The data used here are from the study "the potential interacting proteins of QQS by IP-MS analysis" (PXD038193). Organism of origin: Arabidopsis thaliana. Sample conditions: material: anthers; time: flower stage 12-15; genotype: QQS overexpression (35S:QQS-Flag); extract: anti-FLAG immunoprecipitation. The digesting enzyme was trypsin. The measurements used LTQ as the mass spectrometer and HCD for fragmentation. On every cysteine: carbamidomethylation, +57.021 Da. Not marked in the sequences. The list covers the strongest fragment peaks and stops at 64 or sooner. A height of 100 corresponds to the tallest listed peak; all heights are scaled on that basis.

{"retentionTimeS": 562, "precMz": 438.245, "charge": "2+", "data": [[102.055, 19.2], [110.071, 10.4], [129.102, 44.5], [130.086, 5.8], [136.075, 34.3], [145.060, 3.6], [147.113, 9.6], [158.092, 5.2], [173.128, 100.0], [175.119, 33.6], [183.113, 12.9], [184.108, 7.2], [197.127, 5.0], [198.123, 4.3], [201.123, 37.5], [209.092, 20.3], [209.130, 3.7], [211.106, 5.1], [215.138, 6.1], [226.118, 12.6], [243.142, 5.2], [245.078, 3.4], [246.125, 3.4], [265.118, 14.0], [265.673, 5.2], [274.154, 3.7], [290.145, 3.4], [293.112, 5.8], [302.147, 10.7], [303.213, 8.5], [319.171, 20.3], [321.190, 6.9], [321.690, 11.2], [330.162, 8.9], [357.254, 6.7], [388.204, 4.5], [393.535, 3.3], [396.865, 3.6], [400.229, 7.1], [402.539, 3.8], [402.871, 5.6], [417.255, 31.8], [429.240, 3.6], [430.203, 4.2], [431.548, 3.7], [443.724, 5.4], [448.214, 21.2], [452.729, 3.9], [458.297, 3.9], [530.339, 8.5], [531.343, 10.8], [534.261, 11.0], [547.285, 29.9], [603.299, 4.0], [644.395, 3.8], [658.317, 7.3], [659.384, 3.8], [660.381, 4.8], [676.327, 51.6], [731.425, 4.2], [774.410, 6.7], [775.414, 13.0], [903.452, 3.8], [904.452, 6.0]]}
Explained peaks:
m/z 129.102: y1-H2O
m/z 130.086: y1-NH3
m/z 145.060: b2
m/z 147.113: y1
m/z 357.254: y3
m/z 429.240: p-H2O²⁺
m/z 458.297: y4
m/z 644.395: y6
m/z 731.425: y7
Possible sequences:
#1 GSSSVTPLK (prob. 90%)
Modifications: none
Intensity explained: 11%
Cleavages seen: 5 of 8
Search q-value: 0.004
Order not fixed by the main ion series: G1-S2, S4-V5, P7-L8
Another precursor seems to contribute: NKYEDEINKR, 3+, precursor 436.89. Ions: y1 175.119, y2 303.213, y3 417.255, y4 530.339, y5 659.384, y6 774.410, y7 903.452